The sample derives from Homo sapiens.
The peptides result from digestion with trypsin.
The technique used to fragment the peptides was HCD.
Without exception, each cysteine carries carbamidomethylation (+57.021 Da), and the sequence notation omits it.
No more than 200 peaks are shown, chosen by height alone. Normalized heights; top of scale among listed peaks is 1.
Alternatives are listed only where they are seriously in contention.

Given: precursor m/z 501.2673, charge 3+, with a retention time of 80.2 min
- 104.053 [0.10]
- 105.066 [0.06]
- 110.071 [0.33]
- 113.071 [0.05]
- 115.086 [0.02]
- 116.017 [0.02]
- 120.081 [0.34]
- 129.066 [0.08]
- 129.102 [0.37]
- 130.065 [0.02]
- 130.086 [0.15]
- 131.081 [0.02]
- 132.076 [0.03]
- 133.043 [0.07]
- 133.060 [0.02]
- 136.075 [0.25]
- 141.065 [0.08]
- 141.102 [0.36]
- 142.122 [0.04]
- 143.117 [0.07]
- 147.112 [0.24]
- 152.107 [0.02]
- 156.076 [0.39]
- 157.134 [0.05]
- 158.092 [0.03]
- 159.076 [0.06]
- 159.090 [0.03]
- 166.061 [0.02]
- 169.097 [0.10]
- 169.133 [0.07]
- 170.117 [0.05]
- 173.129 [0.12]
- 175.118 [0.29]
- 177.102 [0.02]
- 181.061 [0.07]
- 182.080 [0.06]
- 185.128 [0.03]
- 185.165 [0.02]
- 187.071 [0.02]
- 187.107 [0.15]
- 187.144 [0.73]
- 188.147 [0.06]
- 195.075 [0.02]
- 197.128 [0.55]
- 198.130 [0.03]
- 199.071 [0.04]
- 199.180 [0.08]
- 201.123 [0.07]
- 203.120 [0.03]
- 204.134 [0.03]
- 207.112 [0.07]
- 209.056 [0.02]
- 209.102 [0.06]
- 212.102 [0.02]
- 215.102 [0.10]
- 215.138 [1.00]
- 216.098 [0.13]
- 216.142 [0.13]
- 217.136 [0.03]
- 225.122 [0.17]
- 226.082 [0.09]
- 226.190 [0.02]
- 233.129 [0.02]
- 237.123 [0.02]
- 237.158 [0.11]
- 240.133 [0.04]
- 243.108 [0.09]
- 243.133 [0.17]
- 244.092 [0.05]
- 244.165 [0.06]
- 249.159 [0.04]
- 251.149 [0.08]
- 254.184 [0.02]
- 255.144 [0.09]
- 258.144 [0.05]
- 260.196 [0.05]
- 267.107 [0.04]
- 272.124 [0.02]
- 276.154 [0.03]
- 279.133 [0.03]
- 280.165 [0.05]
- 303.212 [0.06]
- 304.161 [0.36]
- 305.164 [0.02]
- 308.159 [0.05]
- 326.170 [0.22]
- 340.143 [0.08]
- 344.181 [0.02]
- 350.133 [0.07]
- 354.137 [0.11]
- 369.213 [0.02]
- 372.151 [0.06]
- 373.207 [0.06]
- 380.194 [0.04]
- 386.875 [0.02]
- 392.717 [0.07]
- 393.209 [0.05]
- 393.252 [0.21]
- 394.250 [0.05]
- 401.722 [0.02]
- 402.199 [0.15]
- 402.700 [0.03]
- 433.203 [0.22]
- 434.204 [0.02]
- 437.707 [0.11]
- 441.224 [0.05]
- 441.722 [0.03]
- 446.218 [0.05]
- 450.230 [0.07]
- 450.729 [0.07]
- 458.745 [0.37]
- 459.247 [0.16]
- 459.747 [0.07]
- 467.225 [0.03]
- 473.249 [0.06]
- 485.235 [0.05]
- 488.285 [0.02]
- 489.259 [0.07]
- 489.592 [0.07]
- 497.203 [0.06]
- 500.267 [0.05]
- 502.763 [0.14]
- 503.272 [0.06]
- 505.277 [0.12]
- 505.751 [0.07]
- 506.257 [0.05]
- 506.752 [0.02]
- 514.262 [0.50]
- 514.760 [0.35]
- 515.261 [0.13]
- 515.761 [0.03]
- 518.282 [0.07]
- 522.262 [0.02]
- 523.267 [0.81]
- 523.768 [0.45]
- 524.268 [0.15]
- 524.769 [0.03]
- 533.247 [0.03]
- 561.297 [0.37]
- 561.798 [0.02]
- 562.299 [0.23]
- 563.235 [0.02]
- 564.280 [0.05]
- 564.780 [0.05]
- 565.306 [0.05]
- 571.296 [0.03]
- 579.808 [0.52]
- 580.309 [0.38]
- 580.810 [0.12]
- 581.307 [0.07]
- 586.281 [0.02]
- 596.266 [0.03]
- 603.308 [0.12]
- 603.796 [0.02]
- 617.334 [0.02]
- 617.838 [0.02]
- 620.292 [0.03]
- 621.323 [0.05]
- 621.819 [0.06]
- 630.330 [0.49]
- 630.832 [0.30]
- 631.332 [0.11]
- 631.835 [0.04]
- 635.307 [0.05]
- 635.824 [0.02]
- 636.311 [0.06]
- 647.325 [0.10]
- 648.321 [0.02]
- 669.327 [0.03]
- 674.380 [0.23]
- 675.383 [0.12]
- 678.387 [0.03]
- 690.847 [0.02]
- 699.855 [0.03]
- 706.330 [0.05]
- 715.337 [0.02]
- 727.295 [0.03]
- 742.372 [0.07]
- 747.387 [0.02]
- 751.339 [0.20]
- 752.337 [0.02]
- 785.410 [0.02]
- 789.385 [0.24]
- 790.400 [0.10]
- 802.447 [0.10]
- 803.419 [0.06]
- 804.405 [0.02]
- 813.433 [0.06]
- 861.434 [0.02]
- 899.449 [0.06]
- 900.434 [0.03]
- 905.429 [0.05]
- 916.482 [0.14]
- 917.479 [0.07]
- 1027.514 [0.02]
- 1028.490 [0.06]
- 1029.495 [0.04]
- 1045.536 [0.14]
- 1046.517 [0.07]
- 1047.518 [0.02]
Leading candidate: ELTLENQIKEER (very strong)
Modifications: none; Formula: C63H108N18O24; Calculated monoisotopic mass: 1500.7784 Da; Mass error: +1.1 ppm; Backbone bonds with an ion: 10 of 11; Precursor neutral mass: 1500.780 Da; Residues whose order the peaks leave open: E1-L2
Ion assignments: 175.118 y1 | 304.161 y2 | 433.203 y3 | 561.297 y4 | 674.380 y5 | 802.447 y6 | 401.722 y6++ | 916.482 y7 | 458.745 y7++ | 523.267 y8++ | 579.808 y9++ | 386.875 y9+++ | 630.330 y10++ | 243.133 b2 | 344.181 b3 | 158.092 y1-NH3 | 785.410 y6-NH3 | 392.717 y6-H2O++ | 393.209 y6-NH3++ | 899.449 y7-NH3 | 450.230 y7-NH3++ | 1027.514 y8-H2O | 1028.490 y8-NH3 | 514.262 y8-H2O++ | 571.296 y9-NH3++ | 621.323 y10-H2O++ | 621.819 y10-NH3++ | 225.122 b2-H2O | 326.170 b3-H2O | 215.138 a2 | 216.098 int(EN-CO) | 226.082 int(EN-H2O) | 240.133 int(KE-H2O) | 243.108 int(NQ) | 244.092 int(EN) | 258.144 int(KE) | 354.137 int(ENQ-H2O) | 372.151 int(ENQ) | 485.235 int(LENQ) | 500.267 int(IKEE) | 216.142 a2 13C | 305.164 y2 13C | 434.204 y3 13C | 450.729 y7-NH3++ 13C | 459.247 y7++ 13C | 459.747 y7++ 13C2 | 514.760 y8-H2O++ 13C | 515.261 y8-H2O++ 13C2 | 515.761 y8-H2O++ 13C3 | 523.768 y8++ 13C | 524.268 y8++ 13C2 | 524.769 y8++ 13C3 | 562.299 y4 13C | 580.309 y9++ 13C | 580.810 y9++ 13C2 | 581.307 y9++ 13C3 | 630.832 y10++ 13C | 631.332 y10++ 13C2 | 631.835 y10++ 13C3 | 675.383 y5 13C | 917.479 y7 13C | 1029.495 y8-NH3 13C